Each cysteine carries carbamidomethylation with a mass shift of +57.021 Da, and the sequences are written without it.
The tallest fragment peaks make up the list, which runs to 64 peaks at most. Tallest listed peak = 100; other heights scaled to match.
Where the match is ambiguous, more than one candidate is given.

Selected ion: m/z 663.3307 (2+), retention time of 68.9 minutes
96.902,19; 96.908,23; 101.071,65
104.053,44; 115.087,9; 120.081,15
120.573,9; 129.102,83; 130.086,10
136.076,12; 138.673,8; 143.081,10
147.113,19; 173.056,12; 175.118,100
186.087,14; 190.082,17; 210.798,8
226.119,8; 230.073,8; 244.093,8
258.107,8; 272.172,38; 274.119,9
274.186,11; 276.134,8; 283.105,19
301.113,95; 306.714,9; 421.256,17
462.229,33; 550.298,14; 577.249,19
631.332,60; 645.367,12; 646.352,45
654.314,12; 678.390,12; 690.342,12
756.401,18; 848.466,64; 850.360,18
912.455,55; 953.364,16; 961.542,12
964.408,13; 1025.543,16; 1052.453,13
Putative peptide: NGEISM[Oxidation]KEFVR
Est. probability: 0.99
Modifications: oxidation on M6
Monoisotopic mass: 1324.6445 Da
Intensity explained: 41%
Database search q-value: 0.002
Source protein: Phycobiliprotein ApcE (NIES30_01770, A0A1U7JAR5)
Residues: 317-327
Measured neutral mass: 1324.647 Da
Stretches of unproven order: N1-E3, S5-M6
Marked peaks: immonium M 104.053, immonium F 120.081, y1+ 175.118, y2+ 274.186, b3-H2O+ 283.105, b3+ 301.113, y3+ 421.256, y4+ 550.298, p-CH4SO++ 631.332, p-H2O++ 654.314, y5+ 678.390, y7+ 912.455, y8-CH4SO+ 961.542, y8+ 1025.543

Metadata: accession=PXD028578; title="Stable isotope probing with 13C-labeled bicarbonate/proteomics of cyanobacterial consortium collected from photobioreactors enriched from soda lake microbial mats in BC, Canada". Sample from Phormidium sp. OSCR. The sample: material: cell pellet; treatment: 13C-bicarbonate (2% 13C); setting: stirred photobioreactor, 16:8 h light:dark. Cleavage enzyme: trypsin. Recorded with HCD fragmentation (instrument: Q Exactive).